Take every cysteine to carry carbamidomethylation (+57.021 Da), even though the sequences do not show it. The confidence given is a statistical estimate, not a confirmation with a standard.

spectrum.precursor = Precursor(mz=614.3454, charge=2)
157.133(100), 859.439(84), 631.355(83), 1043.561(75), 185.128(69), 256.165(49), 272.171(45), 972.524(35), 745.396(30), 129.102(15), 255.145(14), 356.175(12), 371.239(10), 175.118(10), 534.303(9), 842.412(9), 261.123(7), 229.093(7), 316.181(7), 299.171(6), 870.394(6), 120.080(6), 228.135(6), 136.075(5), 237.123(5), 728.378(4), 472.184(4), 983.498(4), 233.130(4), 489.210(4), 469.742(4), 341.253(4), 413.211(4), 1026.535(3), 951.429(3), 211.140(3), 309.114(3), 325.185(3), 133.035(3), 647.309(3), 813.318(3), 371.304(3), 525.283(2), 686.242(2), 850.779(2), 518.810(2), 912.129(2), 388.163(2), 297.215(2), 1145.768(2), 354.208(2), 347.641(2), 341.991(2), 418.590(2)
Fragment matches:
136.075: Y immonium
157.133: a2
175.118: y1
185.128: b2
228.135: int(IN)
229.093: int(NN)
233.130: int(PY-CO)
255.145: y2-NH3
256.165: b3
261.123: int(PY)
272.171: y2
299.171: int(AIN)
316.181: y5++
371.239: y3
413.211: int(AINN)
489.210: int(NNPY)
534.303: y4
631.355: y5
728.378: y6-NH3
745.396: y6
842.412: y7-NH3
859.439: y7
972.524: y8
1026.535: y9-NH3
1043.561: y9
First choice: AIAINNPYVPR, 99%
Modified residues: none
Error: -0.7 ppm
Taxon: Homo sapiens
Neutral mass: 1226.676 Da
Order taken from the database: A1-I2

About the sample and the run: Sample from Homo sapiens. Peptide fragmentation: HCD.